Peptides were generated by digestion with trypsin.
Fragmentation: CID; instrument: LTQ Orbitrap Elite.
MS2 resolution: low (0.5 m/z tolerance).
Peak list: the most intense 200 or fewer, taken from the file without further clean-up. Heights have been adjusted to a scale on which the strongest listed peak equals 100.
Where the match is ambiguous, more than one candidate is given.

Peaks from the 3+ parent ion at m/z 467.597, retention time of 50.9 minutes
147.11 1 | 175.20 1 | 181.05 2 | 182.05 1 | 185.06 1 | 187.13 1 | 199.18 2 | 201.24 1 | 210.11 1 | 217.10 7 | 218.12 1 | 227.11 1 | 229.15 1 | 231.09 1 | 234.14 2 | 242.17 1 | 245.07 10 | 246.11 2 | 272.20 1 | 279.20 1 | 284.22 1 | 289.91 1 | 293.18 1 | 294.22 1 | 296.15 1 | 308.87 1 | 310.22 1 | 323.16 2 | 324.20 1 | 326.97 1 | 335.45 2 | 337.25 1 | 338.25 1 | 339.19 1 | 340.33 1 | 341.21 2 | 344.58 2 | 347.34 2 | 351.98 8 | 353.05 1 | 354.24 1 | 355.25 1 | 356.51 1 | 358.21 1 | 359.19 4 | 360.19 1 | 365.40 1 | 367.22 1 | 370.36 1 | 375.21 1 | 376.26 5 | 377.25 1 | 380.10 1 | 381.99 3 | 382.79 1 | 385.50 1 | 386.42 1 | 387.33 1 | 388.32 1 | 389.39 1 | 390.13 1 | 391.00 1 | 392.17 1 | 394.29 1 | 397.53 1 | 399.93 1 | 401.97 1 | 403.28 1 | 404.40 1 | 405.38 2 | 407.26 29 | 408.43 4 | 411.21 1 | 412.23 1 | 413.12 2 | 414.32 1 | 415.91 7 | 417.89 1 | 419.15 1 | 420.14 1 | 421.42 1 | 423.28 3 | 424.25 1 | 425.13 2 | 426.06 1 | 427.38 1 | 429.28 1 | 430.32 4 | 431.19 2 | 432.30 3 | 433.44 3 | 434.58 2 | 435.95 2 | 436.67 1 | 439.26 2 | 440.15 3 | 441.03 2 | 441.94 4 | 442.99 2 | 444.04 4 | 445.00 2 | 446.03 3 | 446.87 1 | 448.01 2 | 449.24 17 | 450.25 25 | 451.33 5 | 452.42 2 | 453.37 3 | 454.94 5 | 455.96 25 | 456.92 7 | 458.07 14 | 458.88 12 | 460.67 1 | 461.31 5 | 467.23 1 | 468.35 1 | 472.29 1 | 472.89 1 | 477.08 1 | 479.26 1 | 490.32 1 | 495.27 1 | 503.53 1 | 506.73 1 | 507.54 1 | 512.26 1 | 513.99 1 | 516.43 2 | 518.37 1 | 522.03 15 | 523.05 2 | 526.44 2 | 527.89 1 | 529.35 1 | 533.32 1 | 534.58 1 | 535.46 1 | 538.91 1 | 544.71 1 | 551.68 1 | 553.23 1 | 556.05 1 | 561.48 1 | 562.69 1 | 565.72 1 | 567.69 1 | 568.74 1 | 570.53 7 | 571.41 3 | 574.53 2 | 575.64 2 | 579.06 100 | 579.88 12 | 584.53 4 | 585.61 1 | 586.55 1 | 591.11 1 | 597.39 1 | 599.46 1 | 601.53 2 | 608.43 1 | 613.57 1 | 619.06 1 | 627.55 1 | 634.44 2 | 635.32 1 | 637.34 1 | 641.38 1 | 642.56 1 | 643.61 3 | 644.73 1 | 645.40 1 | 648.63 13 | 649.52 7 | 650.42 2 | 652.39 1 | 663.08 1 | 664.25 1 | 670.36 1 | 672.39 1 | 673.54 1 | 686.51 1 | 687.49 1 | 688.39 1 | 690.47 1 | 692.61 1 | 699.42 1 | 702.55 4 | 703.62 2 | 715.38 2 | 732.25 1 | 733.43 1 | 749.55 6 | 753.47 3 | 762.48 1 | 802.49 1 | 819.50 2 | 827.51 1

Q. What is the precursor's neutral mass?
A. M = (m/z − 1.00728) × 3 = 1399.769 Da.

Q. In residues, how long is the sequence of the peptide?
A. 12 residues long.

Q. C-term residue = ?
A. Lysine (K).

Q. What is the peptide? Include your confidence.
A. DENVIQKLNISK
Conf.: confident, 99%
Also possible: none in contention

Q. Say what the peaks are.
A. 579.06 [y10++], 522.03 [y9++], 458.07 [b4], 245.07 [b2], 415.91 [y7++], 461.31 [y4], 359.19 [b3], 702.55 [y6], 584.53 [b10++], 234.14 [y2], 574.53 [y5], 703.62 [y6 isotope], 360.19 [b3 isotope]

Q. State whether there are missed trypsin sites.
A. Count: 1. Location: after K7.